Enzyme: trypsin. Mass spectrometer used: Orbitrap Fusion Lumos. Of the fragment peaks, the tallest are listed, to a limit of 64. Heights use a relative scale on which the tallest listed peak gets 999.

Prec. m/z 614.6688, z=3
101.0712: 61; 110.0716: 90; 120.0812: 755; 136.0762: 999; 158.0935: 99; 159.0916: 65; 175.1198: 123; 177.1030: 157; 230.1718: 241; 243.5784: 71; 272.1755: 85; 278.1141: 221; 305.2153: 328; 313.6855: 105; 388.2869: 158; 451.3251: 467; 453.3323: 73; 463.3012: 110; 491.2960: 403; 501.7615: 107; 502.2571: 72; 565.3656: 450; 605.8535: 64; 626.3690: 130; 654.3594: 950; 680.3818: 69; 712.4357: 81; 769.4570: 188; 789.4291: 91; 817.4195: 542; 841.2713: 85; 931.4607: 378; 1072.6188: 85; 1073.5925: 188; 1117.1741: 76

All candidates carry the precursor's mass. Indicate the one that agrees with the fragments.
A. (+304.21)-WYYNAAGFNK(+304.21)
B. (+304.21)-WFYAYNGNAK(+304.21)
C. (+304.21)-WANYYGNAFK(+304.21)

(+304.21)-WYYNAAGFNK(+304.21), listed as A. Matched fragment ions of the b and y series: 8 for A, 2 for B and 2 for C.

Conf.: firm, 99%
Annotation:
- 451.3251: y1+
- 565.3656: y2+
- 712.4357: y3+
- 769.4570: y4+
- 491.2960: b1+
- 654.3594: b2+
- 817.4195: b3+
- 931.4607: b4+
- 463.3012: a1+
- 626.3690: a2+
- 789.4291: a3+
- 278.1141: internal YN
- 120.0812: imm F
- 136.0762: imm Y
- 159.0916: imm W
- 305.2153: whole tag